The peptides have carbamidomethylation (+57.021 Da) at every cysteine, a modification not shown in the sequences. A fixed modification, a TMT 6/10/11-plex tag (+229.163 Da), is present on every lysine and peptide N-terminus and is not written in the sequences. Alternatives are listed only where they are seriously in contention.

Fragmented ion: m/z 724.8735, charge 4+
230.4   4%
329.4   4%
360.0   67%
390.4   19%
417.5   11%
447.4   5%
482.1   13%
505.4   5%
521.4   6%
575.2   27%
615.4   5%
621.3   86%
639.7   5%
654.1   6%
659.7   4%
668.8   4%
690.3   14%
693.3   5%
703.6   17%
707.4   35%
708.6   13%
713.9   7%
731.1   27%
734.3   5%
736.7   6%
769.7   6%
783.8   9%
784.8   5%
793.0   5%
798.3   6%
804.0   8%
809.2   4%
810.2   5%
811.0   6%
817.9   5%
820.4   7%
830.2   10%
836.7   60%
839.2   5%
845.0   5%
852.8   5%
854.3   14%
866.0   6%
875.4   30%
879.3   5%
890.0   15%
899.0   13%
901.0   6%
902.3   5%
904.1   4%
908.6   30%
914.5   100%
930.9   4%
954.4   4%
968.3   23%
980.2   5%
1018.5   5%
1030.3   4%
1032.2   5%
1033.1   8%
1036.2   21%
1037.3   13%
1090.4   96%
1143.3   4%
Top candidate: YQADITDLLKEGEEDGRDQSR - 99%
Monoisotopic mass: 2895.4616 Da
Mass error: +1.1 ppm
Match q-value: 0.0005
Protein match: Metastasis-associated protein MTA1 (MTA1, Q13330)
Residues: 173-193
Organism: Homo sapiens
Observed mass: 2895.465 Da
Annotation:
360.0: y6++
390.4: y3
417.5: y7++
482.1: y8++
505.4: y4
521.4: b2
621.3: y14+++
690.3: b4-NH3
707.4: b4
731.1: y17+++
817.9: y12++
820.4: b5
836.7: b18+++
875.4: b11++
908.6: b20+++
930.9: y14++
968.3: b13++
1018.5: b7-H2O
1090.4: b15++

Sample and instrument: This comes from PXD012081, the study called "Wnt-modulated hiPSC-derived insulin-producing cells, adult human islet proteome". The biological source of the sample is Homo sapiens. Conditions of this sample: run type: fraction series; material: hiPSC-derived pancreatic endocrine cells and adult pancreatic islets (mixed in TMT pool); extract: basic pH reversed-phase peptide fraction. The peptides come from proteins digested with trypsin. Fragmentation: CID; instrument: Orbitrap Fusion. Fragments were measured at unit resolution, so match them within 0.5 m/z.